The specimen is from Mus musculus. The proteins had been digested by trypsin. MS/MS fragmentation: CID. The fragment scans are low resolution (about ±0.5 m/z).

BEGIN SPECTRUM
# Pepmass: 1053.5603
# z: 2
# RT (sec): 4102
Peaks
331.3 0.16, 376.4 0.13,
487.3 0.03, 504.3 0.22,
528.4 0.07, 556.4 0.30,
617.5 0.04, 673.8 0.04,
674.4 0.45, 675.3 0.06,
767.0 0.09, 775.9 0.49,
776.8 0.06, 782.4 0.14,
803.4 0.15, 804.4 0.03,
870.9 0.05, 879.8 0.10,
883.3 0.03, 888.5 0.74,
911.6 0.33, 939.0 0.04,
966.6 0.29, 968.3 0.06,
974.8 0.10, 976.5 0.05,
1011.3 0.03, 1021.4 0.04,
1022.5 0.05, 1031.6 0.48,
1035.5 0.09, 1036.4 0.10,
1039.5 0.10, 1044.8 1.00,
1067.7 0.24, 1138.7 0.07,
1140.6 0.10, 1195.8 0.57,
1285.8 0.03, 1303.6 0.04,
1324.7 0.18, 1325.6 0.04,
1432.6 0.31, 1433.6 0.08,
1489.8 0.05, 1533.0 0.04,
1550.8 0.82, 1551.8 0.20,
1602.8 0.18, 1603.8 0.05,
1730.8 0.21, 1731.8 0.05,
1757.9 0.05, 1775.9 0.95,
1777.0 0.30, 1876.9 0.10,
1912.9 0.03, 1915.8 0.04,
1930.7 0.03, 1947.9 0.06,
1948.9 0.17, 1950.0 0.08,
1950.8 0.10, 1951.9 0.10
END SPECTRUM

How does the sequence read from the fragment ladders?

Precursor record: m/z 1053.5603 | charge 2+ | neutral mass 2105.106 Da.

y-ion ladder, read starting at the C-terminus, from H2O plus a proton (19.018):
y1 376.4: +357.4 = K(+229.16)
y2 504.3: +127.9 = Q
y3 617.5: +113.2 = L/I
y4 674.4: +56.9 = G
y5 803.4: +129.0 = E
y6 966.6: +163.2 = Y
y7 1067.7: +101.1 = T
y8 1138.7: +71.0 = A
y9 1195.8: +57.1 = G
y10 1324.7: +128.9 = E
y12 1550.8: +226.1 = perhaps E + P, or L/I + L/I (order unknown)
y14 1775.9: +225.1 = perhaps P + Q (order unknown)
Delta mass, final y ion to intact peptide (MH+): 330.2 = T with the terminal +229.16

b ladder, starting at 1.007 for a proton, read from the N-terminus:
b1 331.3: +330.3 = T with the terminal +229.16
b3 556.4: +225.1 = perhaps P + Q (order unknown)
b5 782.4: +226.0 = perhaps E + P, or L/I + L/I (order unknown)
b6 911.6: +129.2 = E
b7 968.3: +56.7 = G
b8 1039.5: +71.2 = A
b9 1140.6: +101.1 = T
b10 1303.6: +163.0 = Y
b11 1432.6: +129.0 = E
b12 1489.8: +57.2 = G
b13 1602.8: +113.0 = L/I
b14 1730.8: +128.0 = Q
Remaining mass between the last b ion and MH+ - H2O: 357.3 = K(+229.16)

Putting the steps together: [TMT6plex]-T[gap 225.1][gap 226.0]EGATYEGLQK[TMT6plex]. This is not a full sequence. Any L could be I.

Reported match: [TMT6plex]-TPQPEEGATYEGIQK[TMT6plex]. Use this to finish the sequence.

- PQ: calculated 225.111, observed 225.1
- PE: calculated 226.095, observed 226.0
Whole peptide: calculated 2105.105 Da, measured 2105.106.

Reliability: confident, 99%
Explained peaks: b1 (331.3), y1 (376.4), y2-NH3 (487.3), y2 (504.3), a3 (528.4), b3 (556.4), y3 (617.5), y4 (674.4), y4 isotope (675.3), y12-H2O++ (767.0), y12++ (775.9), b5 (782.4), y5 (803.4), y5 isotope (804.4), a6 (883.3), y14++ (888.5), b6 (911.6), y6 (966.6), b7 (968.3), b8-H2O (1021.4), b8-NH3 (1022.5), b8 (1039.5), parent-H2O++ (1044.8), y7 (1067.7), y8 (1138.7), b9 (1140.6), y9 (1195.8), b10-H2O (1285.8), b10 (1303.6), y10 (1324.7), y10 isotope (1325.6), b11 (1432.6), b11 isotope (1433.6), b12 (1489.8), y12 (1550.8), y12 isotope (1551.8), b13 (1602.8), b13 isotope (1603.8), b14 (1730.8), b14 isotope (1731.8), y14-H2O (1757.9), y14 (1775.9), y14 isotope (1777.0)